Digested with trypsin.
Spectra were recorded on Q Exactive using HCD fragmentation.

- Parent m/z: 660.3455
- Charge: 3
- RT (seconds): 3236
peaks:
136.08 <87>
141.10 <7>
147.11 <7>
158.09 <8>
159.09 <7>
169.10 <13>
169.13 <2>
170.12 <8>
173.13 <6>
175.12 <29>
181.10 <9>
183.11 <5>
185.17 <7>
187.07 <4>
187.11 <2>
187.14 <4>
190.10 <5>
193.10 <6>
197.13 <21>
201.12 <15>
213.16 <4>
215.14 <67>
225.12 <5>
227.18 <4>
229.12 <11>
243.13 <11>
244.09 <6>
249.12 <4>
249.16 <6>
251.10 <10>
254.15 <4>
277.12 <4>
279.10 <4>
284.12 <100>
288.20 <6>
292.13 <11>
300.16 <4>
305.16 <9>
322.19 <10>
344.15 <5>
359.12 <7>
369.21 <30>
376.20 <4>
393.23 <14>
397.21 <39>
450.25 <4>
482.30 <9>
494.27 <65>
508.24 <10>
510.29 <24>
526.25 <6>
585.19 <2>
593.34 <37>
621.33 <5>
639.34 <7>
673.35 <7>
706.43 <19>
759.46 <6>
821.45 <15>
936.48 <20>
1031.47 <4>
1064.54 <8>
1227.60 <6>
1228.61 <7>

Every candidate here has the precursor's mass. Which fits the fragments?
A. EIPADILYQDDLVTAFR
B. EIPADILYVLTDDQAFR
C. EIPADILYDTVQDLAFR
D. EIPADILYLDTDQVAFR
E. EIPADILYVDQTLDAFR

Answer: A

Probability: 99%
Ion assignments: 175.12 [y1] | 322.19 [y2] | 393.23 [y3] | 494.27 [y4] | 593.34 [y5] | 706.43 [y6] | 821.45 [y7] | 936.48 [y8] | 1064.54 [y9] | 1227.60 [y10] | 243.13 [b2] | 526.25 [b5] | 639.34 [b6] | 158.09 [y1-17] | 305.16 [y2-17] | 376.20 [y3-17] | 225.12 [b2-18] | 508.24 [b5-18] | 621.33 [b6-18] | 215.14 [a2] | 141.10 [PA-28 internal] | 169.10 [PA internal] | 173.13 [VT-28 internal] | 183.11 [VT-18 internal] | 185.17 [LV-28 internal] | 187.07 [AD internal] | 201.12 [VT internal] | 213.16 [LV internal] | 227.18 [IL internal] | 229.12 [DI internal] | 244.09 [QD internal] | 284.12 [PAD internal] | 292.13 [YQ internal] | 300.16 [ADI internal] | 344.15 [DDL internal] | 359.12 [QDD internal] | 397.21 [IPAD internal] | 510.29 [PADIL internal] | 673.35 [PADILY internal] | 136.08 [imm. Y] | 1228.61 [y10 iso1]